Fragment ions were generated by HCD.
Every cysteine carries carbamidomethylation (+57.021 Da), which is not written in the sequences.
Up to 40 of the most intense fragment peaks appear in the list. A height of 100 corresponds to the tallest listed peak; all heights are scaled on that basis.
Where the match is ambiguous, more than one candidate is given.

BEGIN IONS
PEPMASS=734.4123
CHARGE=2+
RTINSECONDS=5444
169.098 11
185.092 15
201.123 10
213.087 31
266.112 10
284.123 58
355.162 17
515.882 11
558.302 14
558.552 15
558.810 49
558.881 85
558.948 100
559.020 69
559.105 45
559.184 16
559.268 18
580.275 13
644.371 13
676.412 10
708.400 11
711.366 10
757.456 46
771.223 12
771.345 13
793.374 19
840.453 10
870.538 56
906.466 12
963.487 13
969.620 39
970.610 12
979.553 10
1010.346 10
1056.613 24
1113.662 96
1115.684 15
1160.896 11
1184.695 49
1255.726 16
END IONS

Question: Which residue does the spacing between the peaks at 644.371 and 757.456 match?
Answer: Difference 113.085, in line with leucine or isoleucine (L/I) (residue mass 113.084).

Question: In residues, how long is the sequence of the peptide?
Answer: It contains 14 residues.

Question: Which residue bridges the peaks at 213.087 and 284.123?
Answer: For a gap of 71.036, the match is alanine (A), with residue mass 71.037.

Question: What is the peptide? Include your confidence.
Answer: N(+0.98)PAAGSVILLENLR
Match confidence: 0.99

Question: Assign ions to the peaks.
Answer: y10 at 1113.662, b3 at 284.123, y7 at 870.538, y11 at 1184.695, y6 at 757.456, y8 at 969.620, b2 at 213.087, b4 at 355.162, y12 at 1255.726, a2 at 185.092, y5 at 644.371, b7-18 at 580.275, PA internal at 169.098, b3-18 at 266.112, b8 at 711.366

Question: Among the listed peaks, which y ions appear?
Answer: y5, y6, y7, y8, y10, y11 and y12.

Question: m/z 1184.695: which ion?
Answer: The identity of the m/z 1184.695 peak is y11: the last 11 residues (AGSVILLENLR), charge 1+.